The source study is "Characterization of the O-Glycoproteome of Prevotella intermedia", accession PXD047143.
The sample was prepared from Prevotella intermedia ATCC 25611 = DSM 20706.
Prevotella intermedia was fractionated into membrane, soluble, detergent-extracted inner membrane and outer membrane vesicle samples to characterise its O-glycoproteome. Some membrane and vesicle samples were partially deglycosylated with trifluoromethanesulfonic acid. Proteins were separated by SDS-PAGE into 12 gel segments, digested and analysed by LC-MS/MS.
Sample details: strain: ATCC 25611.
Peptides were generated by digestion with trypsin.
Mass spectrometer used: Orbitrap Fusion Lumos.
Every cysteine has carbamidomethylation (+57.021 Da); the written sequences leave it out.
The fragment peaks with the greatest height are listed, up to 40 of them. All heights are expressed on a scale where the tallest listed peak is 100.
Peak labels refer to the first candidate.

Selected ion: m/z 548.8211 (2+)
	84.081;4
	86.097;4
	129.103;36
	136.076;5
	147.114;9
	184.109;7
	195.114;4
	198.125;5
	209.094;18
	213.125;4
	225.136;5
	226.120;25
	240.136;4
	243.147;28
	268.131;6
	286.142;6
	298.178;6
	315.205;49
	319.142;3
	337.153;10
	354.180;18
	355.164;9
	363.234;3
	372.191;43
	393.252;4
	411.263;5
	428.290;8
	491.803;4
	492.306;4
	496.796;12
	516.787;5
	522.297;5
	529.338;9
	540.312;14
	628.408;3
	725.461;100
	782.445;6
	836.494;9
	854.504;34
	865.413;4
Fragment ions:
y1 +K	147.114
y3 +PA	315.205
y4 +L	428.290
y5 +T	529.338
y6 +V	628.408
y7 +P	725.461
y7^2+	363.234
y8 +E	854.504
y9^2+ +K	491.803
b2 +NK	243.147
b3 +E	372.191
b7	782.445
y1-H2O	129.103
y3-NH3	298.178
y4-NH3	411.263
y8-H2O	836.494
b2-H2O	225.136
b2-NH3	226.120
b3-H2O	354.180
b3-NH3	355.164
parent-NH3^2+	540.312
K-NH3 immonium	84.081
L/I immonium	86.097
y9^2+ isotope	492.306
Putative peptide: NKEPVTLPAK, 0.99
Chemical formula: C49H85N13O15 | Calculated monoisotopic mass: 1095.6288 Da | Precursor mass error: -1.1 ppm | Share of listed intensity explained: 81% | Cleavages seen: 8 of 9 | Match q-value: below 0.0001 | Measured neutral mass: 1095.628 Da